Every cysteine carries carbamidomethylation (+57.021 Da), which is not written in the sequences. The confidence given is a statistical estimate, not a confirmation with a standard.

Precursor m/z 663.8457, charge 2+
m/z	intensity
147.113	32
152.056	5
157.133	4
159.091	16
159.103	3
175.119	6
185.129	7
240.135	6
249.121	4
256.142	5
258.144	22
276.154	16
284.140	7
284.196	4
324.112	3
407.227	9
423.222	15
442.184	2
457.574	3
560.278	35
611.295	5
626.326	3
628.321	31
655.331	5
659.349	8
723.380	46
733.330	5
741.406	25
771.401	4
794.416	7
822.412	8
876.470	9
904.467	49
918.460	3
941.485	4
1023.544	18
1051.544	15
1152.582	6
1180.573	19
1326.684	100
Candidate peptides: {"RLWGDIYFEK": "99%"}
PTMs: none
Formula: C64H91N15O16
Calculated mass: 1325.6768 Da
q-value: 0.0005
Neutral mass: 1325.677 Da
Residues whose order the peaks leave open: R1-D5
Peak identities: 147.11: y1, 276.15: y2, 423.22: y3, 628.32: b5, 741.41: b6, 904.47: b7, 1051.54: b8, 1180.57: b9, 258.14: y2-H2O, 1152.58: y9-H2O, 611.30: b5-NH3, 723.38: b6-H2O, 876.47: a7, 1023.54: a8, 655.33: precursor-NH3 2+, 1326.68: precursor, 159.09: imm(W)

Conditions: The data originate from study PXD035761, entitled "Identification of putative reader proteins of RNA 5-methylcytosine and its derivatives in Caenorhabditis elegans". In terms of species, the sample is from Caenorhabditis elegans. Experimental condition: material: whole worm lysate, RNA bait pulldown; time: gravid adult; medium: NGM plates with E. coli HB101. Proteolysis was carried out with trypsin. Mass spectrometer used: Q Exactive. Fragments with a clear isotope pattern were recalculated as singly charged ions.